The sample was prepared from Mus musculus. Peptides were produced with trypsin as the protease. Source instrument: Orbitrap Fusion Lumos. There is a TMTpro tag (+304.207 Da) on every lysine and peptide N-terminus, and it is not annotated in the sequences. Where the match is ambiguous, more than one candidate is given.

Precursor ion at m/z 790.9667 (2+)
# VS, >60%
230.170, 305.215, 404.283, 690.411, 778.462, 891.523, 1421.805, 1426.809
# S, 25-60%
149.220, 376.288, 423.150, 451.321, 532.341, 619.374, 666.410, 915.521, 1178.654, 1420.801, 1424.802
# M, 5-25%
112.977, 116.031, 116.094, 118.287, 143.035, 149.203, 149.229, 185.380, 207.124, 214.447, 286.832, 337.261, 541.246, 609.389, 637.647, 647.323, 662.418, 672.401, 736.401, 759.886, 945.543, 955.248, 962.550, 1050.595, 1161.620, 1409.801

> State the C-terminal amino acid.
K = lysine.

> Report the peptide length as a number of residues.
10 residues long.

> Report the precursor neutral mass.
From (m/z − 1.00728) × 2 we get 1579.919 Da.

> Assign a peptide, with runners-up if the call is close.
{"VQSAPQGGTK": "secure, 99%"}

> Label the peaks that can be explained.
intact tag 305.215, a1 376.288, b1 404.283, y1 451.321, b2 532.341, y3 609.389, b3 619.374, a4 662.418, y4 666.410, b4-H2O 672.401, b4 690.411, y6 891.523, b6 915.521, y7 962.550